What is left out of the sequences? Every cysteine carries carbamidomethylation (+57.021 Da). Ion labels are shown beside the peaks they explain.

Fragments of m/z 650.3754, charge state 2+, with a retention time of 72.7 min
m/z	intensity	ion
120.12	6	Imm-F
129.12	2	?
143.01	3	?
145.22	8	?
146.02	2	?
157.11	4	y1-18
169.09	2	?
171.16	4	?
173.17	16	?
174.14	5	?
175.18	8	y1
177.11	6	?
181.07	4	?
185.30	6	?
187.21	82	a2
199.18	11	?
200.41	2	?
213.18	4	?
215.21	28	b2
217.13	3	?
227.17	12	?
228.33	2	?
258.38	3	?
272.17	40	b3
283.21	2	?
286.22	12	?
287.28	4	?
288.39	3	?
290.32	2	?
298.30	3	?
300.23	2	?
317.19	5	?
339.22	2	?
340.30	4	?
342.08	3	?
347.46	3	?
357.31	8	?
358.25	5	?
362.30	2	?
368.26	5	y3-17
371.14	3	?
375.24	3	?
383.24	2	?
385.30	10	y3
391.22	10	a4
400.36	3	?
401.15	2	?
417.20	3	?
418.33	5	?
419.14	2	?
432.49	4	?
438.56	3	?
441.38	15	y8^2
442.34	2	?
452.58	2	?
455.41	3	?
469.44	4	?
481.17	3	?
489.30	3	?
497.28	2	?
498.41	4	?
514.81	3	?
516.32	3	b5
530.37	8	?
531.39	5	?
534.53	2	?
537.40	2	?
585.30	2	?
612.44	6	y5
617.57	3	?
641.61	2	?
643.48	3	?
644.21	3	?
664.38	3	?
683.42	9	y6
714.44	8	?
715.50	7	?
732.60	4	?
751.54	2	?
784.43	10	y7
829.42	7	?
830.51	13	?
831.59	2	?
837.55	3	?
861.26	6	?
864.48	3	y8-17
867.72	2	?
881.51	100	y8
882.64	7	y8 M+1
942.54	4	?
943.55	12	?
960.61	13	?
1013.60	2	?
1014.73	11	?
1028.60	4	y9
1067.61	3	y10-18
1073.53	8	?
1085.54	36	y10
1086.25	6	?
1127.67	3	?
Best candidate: TIGFPTANLPLR 99%
Mods: none
Elemental formula: C60H98N16O16
Theoretical neutral mass: 1298.7347 Da
Mass error: +1.2 ppm
Share of listed intensity explained: 52%
Stretches of unproven order: T1-I2, N8-L9, P10-L11

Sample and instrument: Sample from Salmonella phage SPN3US. Conditions of this sample: material: cells; medium: M9CA medium with glucose. Enzyme: trypsin. Mass spectrometer: Orbitrap Fusion Lumos. Fragment tolerance: 0.5 m/z.